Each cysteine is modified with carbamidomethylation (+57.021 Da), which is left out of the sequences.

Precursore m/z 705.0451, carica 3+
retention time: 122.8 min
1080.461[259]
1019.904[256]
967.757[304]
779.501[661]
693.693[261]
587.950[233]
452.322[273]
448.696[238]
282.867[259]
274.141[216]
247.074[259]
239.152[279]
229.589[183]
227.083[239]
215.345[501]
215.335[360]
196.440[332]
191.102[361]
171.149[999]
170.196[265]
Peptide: VVPLKLEVVQESVQQMDTA
P(correct): 0.60
Alternatives: another sequence or form (0.40)
Identified fragments:
ion	m/z
a2	171.149
y2	191.102
internal-PLKL	452.322
b7	779.501

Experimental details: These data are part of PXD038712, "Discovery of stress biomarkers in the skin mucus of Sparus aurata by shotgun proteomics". Sample source (organism): Sparus aurata. Recorded for this sample: material: skin mucus; treatment: hypoxia. The enzyme used for digestion was trypsin. These spectra were measured on Q Exactive.